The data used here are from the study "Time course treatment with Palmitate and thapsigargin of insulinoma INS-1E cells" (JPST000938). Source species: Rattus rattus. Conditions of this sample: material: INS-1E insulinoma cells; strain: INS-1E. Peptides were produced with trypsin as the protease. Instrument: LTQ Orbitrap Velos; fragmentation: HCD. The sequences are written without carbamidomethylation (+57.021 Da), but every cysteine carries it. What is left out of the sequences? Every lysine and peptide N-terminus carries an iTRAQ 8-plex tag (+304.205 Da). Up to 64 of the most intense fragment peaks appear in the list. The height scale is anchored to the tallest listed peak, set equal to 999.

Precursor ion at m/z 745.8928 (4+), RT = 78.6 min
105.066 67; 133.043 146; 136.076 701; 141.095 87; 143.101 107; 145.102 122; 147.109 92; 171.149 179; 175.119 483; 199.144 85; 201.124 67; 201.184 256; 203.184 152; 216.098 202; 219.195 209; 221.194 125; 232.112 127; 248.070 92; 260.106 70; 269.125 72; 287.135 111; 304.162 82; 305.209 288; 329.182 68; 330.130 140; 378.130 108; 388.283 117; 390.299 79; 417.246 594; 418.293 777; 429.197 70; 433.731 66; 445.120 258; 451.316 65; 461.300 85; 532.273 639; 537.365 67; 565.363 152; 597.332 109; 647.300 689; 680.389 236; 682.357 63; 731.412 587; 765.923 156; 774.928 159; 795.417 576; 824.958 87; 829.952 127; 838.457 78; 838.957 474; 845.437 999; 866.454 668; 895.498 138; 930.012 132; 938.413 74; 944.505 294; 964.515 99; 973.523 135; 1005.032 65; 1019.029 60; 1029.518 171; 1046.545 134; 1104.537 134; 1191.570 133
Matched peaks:
y7	845.437
b1	418.293
imm(Y)	136.076
y5	647.300
b5	866.454
y4	532.273
y3	417.246
b7^2	731.412
b4	795.417
y1	175.119
b9^2	838.957
y8	944.505
cleaved tag	305.209
b3	680.389
internal SQ	216.098
internal VV-28	171.149
b6	1029.518
b8^2	774.928
b8-18^2	765.923
b2	565.363
imm(C(cam))	133.043
internal VDD	330.130
b10^2	895.498
y9	1104.537
y10	1191.570
b11-18^2	930.012
b9-18^2	829.952
internal CV-28	232.112
y2-17	287.135
internal FDD	378.130
internal SC	248.070
internal VV	199.144
y2	304.162
a1	390.299
a5	838.457
internal CV	260.106
internal VVDD	429.197
internal SQL	329.182
a2	537.365
internal LS	201.124
b12^2	1019.029
Candidates:
#1 IFDDAYKSQLSCVVVDDIER: very strong, 99%
Chemical formula: C117[13C]14H210N32[15N]2O42S
Monoisotopic mass: 2979.5473 Da
Precursor error: -1.7 ppm
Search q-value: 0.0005
From protein: Vesicle-fusing ATPase (Nsf, Q9QUL6)
Position in protein: 588-607
Precursor neutral mass: 2979.542 Da